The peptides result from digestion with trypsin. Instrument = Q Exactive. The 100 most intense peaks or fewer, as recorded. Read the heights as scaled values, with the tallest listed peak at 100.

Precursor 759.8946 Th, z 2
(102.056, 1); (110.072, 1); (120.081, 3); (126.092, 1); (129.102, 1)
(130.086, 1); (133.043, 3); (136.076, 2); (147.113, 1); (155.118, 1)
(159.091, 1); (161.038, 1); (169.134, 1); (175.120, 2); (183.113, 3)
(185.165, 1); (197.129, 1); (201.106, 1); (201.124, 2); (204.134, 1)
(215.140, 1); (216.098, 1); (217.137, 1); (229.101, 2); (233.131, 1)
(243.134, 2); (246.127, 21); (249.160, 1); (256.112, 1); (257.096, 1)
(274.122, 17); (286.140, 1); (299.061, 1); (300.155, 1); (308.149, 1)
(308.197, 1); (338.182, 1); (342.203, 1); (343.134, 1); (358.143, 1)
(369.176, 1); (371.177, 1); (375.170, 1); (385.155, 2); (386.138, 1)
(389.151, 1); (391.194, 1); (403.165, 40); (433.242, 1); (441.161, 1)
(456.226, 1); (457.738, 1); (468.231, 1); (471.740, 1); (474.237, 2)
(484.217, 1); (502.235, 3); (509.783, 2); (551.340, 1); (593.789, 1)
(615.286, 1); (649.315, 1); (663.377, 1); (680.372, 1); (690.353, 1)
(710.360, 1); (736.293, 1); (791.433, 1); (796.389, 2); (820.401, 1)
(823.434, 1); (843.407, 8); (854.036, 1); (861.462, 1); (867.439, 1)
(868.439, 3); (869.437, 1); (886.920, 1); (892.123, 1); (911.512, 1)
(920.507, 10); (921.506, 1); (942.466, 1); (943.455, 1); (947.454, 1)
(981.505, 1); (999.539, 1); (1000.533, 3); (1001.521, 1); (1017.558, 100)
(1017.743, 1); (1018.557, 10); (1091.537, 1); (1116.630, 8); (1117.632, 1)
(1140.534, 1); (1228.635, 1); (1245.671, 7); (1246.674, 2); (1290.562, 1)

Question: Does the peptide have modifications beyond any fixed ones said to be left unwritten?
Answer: Yes, it carries carbamidomethylation on C1 and carbamidomethylation on C8.

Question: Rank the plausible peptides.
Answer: C[Carbamidomethyl]LEVPPLC[Carbamidomethyl]LVYR (prob. 0.99)

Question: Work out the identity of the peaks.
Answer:
1017.558 → y8
403.165 → b3
246.127 → a2
274.122 → b2
920.507 → y7
1018.557 → y8+i
1116.630 → y9
1245.671 → y10
133.043 → a1
502.235 → b4
1000.533 → y8-NH3
136.076 → imm(Y)
474.237 → a4
243.134 → int. LE
1246.674 → y10+i
175.120 → y1
385.155 → b3-H2O
375.170 → a3
169.134 → int. VP-CO
710.360 → y5
102.056 → imm(E)
468.231 → int. PPLC[Carbamidomethyl]
921.506 → y7+i
308.197 → int. PPL
342.203 → int. LEV
338.182 → y2
1228.635 → y10-NH3
484.217 → b4-H2O
1117.632 → y9+i
215.140 → int. LE-CO
371.177 → int. PLC[Carbamidomethyl]
197.129 → int. VP
256.112 → b2-H2O

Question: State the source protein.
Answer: GH02210p (CG12860, Q6NNX6), residues 312 to 323; number of other genes with the same peptide: 1.

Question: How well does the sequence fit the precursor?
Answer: The calculated m/z equals 759.8940; accordingly, the error equals +0.8 ppm.